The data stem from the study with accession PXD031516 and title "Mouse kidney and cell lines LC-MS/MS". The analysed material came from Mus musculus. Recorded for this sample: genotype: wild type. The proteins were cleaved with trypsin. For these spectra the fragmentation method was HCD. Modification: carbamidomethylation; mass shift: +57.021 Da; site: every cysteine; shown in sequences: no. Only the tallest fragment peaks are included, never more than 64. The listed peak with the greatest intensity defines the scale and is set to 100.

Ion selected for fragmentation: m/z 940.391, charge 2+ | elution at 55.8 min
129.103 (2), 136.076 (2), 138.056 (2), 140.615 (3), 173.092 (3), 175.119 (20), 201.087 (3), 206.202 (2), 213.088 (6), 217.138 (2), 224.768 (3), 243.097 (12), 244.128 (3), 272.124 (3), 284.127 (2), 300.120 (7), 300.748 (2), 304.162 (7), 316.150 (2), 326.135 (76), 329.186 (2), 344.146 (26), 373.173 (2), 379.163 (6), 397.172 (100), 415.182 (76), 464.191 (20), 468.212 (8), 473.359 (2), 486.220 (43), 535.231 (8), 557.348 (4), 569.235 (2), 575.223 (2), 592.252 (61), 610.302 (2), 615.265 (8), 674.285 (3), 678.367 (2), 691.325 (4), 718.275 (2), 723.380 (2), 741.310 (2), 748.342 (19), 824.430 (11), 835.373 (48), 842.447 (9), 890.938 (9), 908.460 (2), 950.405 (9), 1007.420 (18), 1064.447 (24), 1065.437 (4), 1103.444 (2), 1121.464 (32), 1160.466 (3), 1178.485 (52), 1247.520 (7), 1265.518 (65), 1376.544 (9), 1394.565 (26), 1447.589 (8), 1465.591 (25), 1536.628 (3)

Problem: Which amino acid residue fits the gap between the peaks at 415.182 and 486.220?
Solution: Delta = 71.038; match: alanine (A) (residue mass 71.037).

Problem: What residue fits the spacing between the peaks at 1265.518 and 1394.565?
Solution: The spacing comes out at 129.047. That corresponds to glutamate (E), residue mass 129.043.

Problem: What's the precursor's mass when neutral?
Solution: Result 1878.767 Da; calc: (m/z − 1.00728) × 2.

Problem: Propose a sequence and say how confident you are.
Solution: (ac)-AETAAESGGGGDSGVGACER, probability 0.99

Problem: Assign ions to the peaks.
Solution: b4-H2O (397.172), b3-H2O (326.135), b4 (415.182), y14 (1265.518), y5 (592.252), y13 (1178.485), y8 (835.373), b5 (486.220), y12 (1121.464), y15 (1394.565), b3 (344.146), y16 (1465.591), y11 (1064.447), y3 (464.191), y1 (175.119), y7 (748.342), y10 (1007.420), b2 (243.097), y15-H2O (1376.544), y9 (950.405), y4 (535.231), b6 (615.265), y16-H2O (1447.589), b5-H2O (468.212), y2 (304.162), y14-H2O (1247.520), y6 (691.325), y13-H2O (1160.466), internal AE (201.087), y6-NH3 (674.285), internal TA (173.092), internal AAE (272.124), y17 (1536.628), internal TAA (244.128), internal ETAA (373.173), a3 (316.150), b8-H2O (741.310), y5-NH3 (575.223), y12-H2O (1103.444)

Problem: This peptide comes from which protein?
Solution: tRNA-dihydrouridine(47) synthase [NAD(P)(+)]-like (Dus3l, Q91XI1), residues 2 to 21.

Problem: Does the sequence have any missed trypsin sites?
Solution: Count: 0.

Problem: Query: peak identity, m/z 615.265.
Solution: The annotation at m/z 615.265 is b6, which stands for the first 6 residues (AETAAE), charge 1+.